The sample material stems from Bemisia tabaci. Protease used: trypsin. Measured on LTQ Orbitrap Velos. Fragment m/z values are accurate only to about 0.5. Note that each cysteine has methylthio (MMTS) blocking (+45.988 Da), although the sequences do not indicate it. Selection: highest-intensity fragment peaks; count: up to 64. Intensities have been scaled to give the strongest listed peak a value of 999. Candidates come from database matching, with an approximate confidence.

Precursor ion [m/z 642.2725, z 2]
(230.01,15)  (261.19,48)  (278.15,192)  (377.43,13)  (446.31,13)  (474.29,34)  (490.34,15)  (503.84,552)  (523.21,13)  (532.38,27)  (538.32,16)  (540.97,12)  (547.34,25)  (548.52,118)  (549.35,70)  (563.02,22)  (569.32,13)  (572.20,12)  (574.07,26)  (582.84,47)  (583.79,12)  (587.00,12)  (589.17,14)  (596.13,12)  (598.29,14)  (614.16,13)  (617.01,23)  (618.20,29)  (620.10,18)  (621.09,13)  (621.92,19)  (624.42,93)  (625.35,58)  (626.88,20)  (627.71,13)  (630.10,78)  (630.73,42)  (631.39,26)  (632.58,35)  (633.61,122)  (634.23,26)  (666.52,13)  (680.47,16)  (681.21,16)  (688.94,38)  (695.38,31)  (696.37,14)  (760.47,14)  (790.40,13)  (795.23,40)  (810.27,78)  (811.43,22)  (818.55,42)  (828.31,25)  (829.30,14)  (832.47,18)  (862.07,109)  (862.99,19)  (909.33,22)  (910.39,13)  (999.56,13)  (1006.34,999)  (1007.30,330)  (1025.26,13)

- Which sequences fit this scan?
  1. CQPVDYSNSPK [secure]

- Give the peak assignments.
  261.19 (b2-NH3), 278.15 (b2), 474.29 (b4), 503.84 (y9^2+), 532.38 (y5), 633.61 (precursor-H2O^2+), 695.38 (y6), 696.37 (y6 isotope), 810.27 (y7), 1006.34 (y9), 1007.30 (y9 isotope)

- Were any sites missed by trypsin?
  No missed cleavages.